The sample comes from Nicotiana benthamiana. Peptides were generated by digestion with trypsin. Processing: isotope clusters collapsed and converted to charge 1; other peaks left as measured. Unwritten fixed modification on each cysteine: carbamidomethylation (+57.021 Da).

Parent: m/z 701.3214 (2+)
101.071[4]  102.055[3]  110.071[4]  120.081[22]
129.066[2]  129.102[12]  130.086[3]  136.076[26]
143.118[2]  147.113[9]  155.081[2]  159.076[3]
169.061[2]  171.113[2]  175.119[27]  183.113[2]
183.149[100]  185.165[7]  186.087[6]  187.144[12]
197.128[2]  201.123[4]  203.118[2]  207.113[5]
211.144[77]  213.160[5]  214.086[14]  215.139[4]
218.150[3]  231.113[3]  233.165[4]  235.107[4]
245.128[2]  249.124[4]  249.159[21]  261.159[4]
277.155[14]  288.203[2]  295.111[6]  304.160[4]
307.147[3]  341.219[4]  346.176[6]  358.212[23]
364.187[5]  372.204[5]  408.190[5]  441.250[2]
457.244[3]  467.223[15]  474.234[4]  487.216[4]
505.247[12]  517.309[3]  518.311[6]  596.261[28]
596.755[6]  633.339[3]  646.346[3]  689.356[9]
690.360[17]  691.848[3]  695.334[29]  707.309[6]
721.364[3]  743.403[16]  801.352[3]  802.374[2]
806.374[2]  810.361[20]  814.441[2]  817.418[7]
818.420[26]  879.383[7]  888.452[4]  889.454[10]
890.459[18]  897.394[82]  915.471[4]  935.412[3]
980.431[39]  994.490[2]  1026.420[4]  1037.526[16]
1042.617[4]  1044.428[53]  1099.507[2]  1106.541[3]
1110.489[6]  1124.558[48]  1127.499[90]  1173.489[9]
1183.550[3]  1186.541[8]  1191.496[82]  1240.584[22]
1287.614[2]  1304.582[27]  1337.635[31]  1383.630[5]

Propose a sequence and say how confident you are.
PLFM[+15.9949]SDVEYER
Posterior probability: 0.99

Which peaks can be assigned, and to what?
175.119 = y1, 304.160 = y2, 467.223 = y3, 596.261 = y4, 695.334 = y5, 810.361 = y6, 897.394 = y7, 1044.428 = y8, 1191.496 = y9, 1304.582 = y10, 211.144 = b2, 358.212 = b3, 505.247 = b4, 707.309 = b6, 806.374 = b7, 935.412 = b8, 879.383 = y7-18, 980.431 = y8-64, 1026.420 = y8-18, 1127.499 = y9-64, 1173.489 = y9-18, 1240.584 = y10-64, 441.250 = b4-64, 183.149 = a2, 233.165 = int LF-28, 261.159 = int LF, 295.111 = int FM[+15.9949], 102.055 = immonium E, 120.081 = immonium F, 136.076 = immonium Y

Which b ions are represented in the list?
b2, b3, b4, b6, b7 and b8.

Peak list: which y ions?
y1, y2, y3, y4, y5, y6, y7, y8, y9 and y10.